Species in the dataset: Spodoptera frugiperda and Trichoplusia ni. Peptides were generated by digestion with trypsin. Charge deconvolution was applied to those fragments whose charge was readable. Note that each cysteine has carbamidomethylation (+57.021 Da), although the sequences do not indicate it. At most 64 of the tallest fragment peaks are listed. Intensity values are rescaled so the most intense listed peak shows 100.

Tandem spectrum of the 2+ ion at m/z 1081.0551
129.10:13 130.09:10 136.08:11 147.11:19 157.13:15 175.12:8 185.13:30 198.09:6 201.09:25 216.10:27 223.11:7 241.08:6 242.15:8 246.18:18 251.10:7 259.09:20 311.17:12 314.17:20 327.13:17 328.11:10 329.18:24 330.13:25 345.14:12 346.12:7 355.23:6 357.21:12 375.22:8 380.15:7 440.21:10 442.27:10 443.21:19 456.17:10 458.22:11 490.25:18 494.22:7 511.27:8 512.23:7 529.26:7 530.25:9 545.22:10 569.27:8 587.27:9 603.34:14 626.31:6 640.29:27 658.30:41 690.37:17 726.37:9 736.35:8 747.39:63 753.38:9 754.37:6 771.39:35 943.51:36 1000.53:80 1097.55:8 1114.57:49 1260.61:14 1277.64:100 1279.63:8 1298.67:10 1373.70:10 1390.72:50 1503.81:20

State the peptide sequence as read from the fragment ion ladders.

Since the precursor at m/z 1081.0551 has charge 2+, its neutral mass is 2160.096 Da.

From a start of water plus a proton (19.018), the y ions read from the C-terminal end:
y1 147.11: +128.09 = K
y2 246.18: +99.07 = V
y3 375.22: +129.04 = E
y4 490.25: +115.03 = D
y5 603.34: +113.09 = L/I
y6 690.37: +87.03 = S
y7 747.39: +57.02 = G
y9 943.51: +196.12 = a gap (could be P + V, in either order)
y10 1000.53: +57.02 = G
y11 1114.57: +114.04 = N
y12 1277.64: +163.07 = Y
y13 1390.72: +113.08 = L/I
y14 1503.81: +113.09 = L/I
Going from the last y ion to the whole peptide (MH+): 657.29 = a stretch that the mass alone does not identify

Stepping through the b ions from the N-terminus, beginning from a proton (1.007):
b2 185.13: +184.12 = a gap (could be A + L/I, in either order)
b3 314.17: +129.04 = E
b4 443.21: +129.04 = E
b5 530.25: +87.04 = S
b6 658.30: +128.05 = Q
b7 771.39: +113.09 = L/I

Sequence with mass gaps: <184.12>EESQLLYNG<196.12>GSLDEVK. Leu and Ile weigh the same, so both are written L.

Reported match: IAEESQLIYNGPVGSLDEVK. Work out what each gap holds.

The gap of 184.12 is IA, calculated 184.121.
The gap of 196.12 is PV, calculated 196.121.
Its calculated mass is 2160.095 Da, and the precursor gives 2160.096.

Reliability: 99%
Identified fragments:
129.10 y1-H2O
130.09 y1-NH3
136.08 immonium Y
147.11 y1
157.13 a2
185.13 b2
198.09 internal SQ-H2O
201.09 internal AE
216.10 internal SQ
241.08 internal EE-H2O
242.15 internal QL
246.18 y2
259.09 internal EE
311.17 internal GPVG
314.17 b3
327.13 internal ESQ-H2O
328.11 internal EES-H2O
329.18 internal SQL
330.13 internal AEE
345.14 internal ESQ
346.12 internal EES
355.23 internal QLI
357.21 y3-H2O
375.22 y3
442.27 internal SQLI
443.21 b4
458.22 internal ESQL
490.25 y4
512.23 b5-H2O
530.25 b5
603.34 y5
640.29 b6-H2O
658.30 b6
690.37 y6
747.39 y7
753.38 b7-H2O
754.37 b7-NH3
771.39 b7
943.51 y9
1000.53 y10
1097.55 y11-NH3
1114.57 y11
1260.61 y12-NH3
1277.64 y12
1373.70 y13-NH3
1390.72 y13
1503.81 y14